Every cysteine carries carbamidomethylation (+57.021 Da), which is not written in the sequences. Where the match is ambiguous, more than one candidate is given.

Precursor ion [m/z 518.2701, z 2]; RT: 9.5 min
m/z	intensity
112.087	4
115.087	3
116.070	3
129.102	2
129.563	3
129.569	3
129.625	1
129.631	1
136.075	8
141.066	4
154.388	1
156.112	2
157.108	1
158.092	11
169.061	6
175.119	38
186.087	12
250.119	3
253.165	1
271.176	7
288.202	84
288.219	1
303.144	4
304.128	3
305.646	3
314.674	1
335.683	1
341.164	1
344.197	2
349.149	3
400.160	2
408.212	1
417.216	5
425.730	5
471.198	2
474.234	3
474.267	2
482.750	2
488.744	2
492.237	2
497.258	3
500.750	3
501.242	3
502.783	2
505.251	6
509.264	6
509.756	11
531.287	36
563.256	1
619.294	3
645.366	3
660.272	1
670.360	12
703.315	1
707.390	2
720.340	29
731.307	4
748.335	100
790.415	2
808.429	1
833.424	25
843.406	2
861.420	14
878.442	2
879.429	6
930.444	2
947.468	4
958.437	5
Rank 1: ANYRGGEIR
Confidence in the match: secure, 99%
Mods: none
Chemical formula: C43H70N16O14
Precursor mass error: -0.1 ppm
Share of listed intensity explained: 83%
Backbone bonds with an ion: 8 of 8
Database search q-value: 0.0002
Protein's organism: Homo sapiens
Order taken from the database: none
Assigned peaks: 175.119: y1, 288.202: y2, 474.267: y4, 531.287: y5, 344.197: y6++, 425.730: y7++, 482.750: y8++, 186.087: b2, 349.149: b3, 505.251: b4, 619.294: b6, 748.335: b7, 861.420: b8, 157.108: y1-H2O, 271.176: y2-NH3, 670.360: y6-NH3, 335.683: y6-NH3++, 833.424: y7-NH3, 417.216: y7-NH3++, 947.468: y8-NH3, 474.234: y8-NH3++, 169.061: b2-NH3, 731.307: b7-NH3, 843.406: b8-H2O, 158.092: a2, 720.340: a7, 509.264: p-H2O++, 509.756: p-NH3++, 112.087: R-NH3 immonium, 136.075: Y immonium

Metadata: Sample: Homo sapiens. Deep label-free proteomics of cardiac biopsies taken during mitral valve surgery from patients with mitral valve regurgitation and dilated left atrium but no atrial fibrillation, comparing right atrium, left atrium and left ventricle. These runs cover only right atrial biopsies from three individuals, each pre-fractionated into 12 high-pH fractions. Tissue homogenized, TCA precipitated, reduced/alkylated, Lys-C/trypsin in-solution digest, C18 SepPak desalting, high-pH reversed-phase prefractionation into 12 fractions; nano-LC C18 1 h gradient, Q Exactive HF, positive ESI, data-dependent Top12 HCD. Sample details: material: right atrium biopsy; clinical group: mitral valve regurgitation; fraction: 3. Proteolysis: trypsin. Frag. method: HCD.